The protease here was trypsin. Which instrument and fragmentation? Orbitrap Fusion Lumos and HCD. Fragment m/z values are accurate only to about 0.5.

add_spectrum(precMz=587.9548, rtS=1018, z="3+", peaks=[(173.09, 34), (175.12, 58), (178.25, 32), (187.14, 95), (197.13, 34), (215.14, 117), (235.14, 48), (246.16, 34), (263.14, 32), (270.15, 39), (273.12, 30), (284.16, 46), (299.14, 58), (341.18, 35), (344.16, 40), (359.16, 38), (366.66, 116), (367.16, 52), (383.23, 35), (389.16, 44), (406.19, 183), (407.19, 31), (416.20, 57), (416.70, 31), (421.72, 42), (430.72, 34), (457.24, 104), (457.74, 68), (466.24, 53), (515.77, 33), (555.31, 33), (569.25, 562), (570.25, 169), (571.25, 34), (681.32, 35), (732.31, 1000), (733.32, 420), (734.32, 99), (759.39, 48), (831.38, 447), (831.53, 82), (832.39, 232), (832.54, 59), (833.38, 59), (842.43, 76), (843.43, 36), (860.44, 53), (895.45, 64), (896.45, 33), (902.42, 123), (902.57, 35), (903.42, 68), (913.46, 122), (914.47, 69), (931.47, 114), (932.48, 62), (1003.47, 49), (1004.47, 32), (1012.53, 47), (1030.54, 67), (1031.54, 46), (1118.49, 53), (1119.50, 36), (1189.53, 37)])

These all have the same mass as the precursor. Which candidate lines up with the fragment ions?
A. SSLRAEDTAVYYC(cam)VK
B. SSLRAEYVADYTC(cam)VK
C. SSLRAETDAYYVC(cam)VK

The peptide is SSLRAEDTAVYYC(cam)VK (A). Per candidate, the matched b and y ions number 18 for A, 5 for B and 12 for C.

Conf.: 0.99
What each peak is:
246.16  y2
406.19  y3
569.25  y4
732.31  y5
366.66  y5^2
831.38  y6
902.42  y7
1003.47  y8
1118.49  y9
175.12  b2
759.39  b7
860.44  b8
430.72  b8^2
931.47  b9
466.24  b9^2
1030.54  b10
515.77  b10^2
389.16  y3-17
270.15  b3-18
842.43  b8-18
913.46  b9-18
457.24  b9-18^2
1012.53  b10-18
407.19  y3+i
570.25  y4+i
733.32  y5+i
843.43  b8-18+i
914.47  b9-18+i
932.48  b9+i
1004.47  y8+i
1031.54  b10+i
1119.50  y9+i